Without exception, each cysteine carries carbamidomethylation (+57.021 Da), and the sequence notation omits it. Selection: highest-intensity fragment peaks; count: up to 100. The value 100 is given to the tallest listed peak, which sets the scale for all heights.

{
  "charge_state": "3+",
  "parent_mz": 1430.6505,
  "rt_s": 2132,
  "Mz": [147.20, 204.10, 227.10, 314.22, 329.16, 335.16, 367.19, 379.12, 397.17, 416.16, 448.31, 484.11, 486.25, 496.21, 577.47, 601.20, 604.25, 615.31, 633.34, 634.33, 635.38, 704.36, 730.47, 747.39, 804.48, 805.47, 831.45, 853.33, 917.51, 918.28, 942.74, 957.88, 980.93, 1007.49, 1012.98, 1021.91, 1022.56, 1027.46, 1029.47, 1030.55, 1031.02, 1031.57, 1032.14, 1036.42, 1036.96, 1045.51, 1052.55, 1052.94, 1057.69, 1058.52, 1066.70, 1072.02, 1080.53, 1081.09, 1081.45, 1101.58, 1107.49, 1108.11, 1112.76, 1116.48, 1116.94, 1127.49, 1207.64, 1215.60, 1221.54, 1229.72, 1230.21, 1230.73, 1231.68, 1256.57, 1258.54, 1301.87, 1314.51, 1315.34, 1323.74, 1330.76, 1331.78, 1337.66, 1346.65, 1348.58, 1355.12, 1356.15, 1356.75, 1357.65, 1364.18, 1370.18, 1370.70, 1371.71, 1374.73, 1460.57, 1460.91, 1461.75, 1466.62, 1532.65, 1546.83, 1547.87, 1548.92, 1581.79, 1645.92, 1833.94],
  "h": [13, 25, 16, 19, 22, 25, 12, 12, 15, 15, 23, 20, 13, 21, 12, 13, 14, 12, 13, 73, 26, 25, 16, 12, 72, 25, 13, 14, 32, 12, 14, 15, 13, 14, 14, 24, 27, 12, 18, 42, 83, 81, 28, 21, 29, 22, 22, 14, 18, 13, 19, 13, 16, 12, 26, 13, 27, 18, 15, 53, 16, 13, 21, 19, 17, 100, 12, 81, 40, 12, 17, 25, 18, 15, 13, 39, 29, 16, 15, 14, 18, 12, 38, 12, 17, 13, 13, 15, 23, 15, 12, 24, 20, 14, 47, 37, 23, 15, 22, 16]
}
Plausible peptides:
- EEGGEMVEERPEDNTEQEAAPESTVSETPSQIGIGELMGK (0.99)
Theoretical neutral mass: 4288.9111 Da
Precursor mass error: +4.3 ppm
Share of listed intensity explained: 34%
Neutral mass: 4288.930 Da
Marked peaks: 147.20: y1, 204.10: y2, 335.16: y3, 448.31: y4, 577.47: y5, 615.31: b6-H2O or y12²⁺, 633.34: b6, 634.33: y6, 635.38: y6 M+1, 704.36: a7, 730.47: y7-NH3 or y14²⁺, 747.39: y7, 804.48: y8, 805.47: y8 M+1, 917.51: y9, 1030.55: y20²⁺, 1080.53: b19²⁺, 1101.58: y22²⁺, 1215.60: a11, 1229.72: y12, 1230.21: y24²⁺, 1330.76: y13, 1331.78: y13 M+1, 1546.83: y15, 1547.87: y15 M+1, 1645.92: y16, 1833.94: y18

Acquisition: This one is from Nitrosopumilus maritimus SCM1. Proteins were subjected to digestion with trypsin. Tandem mass spectra were obtained on Orbitrap Fusion. Low-resolution MS/MS; allow 0.5 m/z on fragment masses.